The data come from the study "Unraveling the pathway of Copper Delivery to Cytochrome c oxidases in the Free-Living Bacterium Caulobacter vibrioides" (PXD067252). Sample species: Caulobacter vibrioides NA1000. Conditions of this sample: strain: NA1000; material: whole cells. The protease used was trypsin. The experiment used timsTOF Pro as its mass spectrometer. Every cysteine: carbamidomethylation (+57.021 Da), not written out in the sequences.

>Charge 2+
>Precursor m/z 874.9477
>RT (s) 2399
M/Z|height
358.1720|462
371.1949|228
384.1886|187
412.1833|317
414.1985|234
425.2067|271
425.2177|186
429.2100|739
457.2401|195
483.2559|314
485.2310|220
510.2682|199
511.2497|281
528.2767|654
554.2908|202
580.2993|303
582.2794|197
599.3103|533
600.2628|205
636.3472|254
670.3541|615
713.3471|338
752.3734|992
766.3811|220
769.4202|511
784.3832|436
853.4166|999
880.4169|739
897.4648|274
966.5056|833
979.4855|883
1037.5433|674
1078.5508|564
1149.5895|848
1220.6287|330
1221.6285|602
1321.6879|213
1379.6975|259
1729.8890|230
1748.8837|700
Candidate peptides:
  GQLAGGDLAITPMVSYR [very likely, 90%]
Modified residues: none; Chemical formula: C76H125N21O24S; Theoretical neutral mass: 1747.8927 Da; Mass error: -6.8 ppm; Share of listed intensity explained: 24%; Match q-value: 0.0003; From protein: TonB-dependent receptor (CA606_13710, A0A290MMR5); Residues: 726-742; Precursor neutral mass: 1747.881 Da
Ion assignments:
ion	m/z
y3	425.2177
y6	752.3734
y7	853.4166
y8	966.5056
y9	1037.5433
y13	1379.6975
y9-H2O 2+	510.2682
Probable second peptide in the scan: ATNAAVAAVVDESQVFR, 2+, precursor 874.45. Ions: b4 358.1720, b5 429.2100, b6 528.2767, b7 599.3103, y5 636.3472, b8 670.3541, b9 769.4202, y7 880.4169, y8 979.4855, y9 1078.5508, y10 1149.5895, y11 1220.6287